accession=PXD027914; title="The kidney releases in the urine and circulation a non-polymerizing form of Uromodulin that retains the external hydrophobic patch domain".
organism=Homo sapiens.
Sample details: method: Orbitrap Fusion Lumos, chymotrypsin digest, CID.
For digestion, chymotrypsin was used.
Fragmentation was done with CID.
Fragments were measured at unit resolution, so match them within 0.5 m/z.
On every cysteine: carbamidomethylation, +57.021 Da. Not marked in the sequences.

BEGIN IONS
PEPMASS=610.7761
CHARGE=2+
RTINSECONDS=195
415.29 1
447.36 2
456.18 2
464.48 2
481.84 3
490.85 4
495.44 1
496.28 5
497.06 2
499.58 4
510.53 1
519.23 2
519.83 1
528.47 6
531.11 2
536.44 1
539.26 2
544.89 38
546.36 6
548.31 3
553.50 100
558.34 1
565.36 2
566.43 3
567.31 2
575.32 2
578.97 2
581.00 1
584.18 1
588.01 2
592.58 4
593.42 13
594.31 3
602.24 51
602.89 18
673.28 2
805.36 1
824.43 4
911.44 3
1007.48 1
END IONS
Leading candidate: GRHGSGSGQSSGF (85%) / anything else (15%)
Modifications: none
Precursor mass error: +3.8 ppm
Intensity explained: 19%
Backbone bonds with an ion: 2 of 12
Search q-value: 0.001
Protein: Hornerin (HRNR, Q86YZ3)
Organism: Homo sapiens
Cleavage: one end was not made by the enzyme
Identified fragments: 824.43: b(9), 911.44: b(10) +S, 602.24: precursor-H2O++